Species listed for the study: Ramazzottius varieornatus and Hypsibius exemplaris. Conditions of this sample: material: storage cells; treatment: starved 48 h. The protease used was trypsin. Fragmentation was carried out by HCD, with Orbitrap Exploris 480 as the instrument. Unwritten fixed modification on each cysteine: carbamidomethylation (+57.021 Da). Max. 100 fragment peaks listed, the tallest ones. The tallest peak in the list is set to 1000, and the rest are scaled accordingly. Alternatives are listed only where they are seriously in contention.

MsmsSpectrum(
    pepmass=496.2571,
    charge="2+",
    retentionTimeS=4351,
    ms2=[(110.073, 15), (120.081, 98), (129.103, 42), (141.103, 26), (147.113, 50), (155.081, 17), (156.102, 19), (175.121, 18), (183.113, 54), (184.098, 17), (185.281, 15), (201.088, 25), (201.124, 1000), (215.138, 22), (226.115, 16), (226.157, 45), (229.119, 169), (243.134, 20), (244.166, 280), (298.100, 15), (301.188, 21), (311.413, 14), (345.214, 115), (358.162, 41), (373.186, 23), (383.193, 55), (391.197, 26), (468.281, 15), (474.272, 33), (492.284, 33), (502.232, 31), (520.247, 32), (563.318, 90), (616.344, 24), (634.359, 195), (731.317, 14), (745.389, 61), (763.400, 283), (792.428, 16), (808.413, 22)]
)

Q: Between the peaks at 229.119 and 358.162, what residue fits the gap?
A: Taking the difference yields 129.043, in agreement with glutamate (E), residue mass 129.043.

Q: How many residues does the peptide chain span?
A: Residues: 9.

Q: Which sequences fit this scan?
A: {"DLEAAFTPK": "confident"}

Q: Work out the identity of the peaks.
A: 147.113 [y1+ +K] | 244.166 [y2+ +P] | 345.214 [y3+ +T] | 492.284 [y4+ +F] | 563.318 [y5+ +A] | 634.359 [y6+ +A] | 763.400 [y7+ +E] | 229.119 [b2+ +DL] | 358.162 [b3+ +E] | 129.103 [y1-H2O+] | 226.157 [y2-H2O+] | 474.272 [y4-H2O+] | 616.344 [y6-H2O+] | 745.389 [y7-H2O+] | 201.124 [a2+] | 201.088 [internal EA] | 215.138 [internal LE-CO] | 243.134 [internal LE] | 391.197 [internal AAFT] | 120.081 [immonium F]

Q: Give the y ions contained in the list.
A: y1, y2, y3, y4, y5, y6 and y7.

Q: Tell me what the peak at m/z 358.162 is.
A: The peak at m/z 358.162 belongs to b3+, i.e. the first 3 residues (DLE), charge 1+.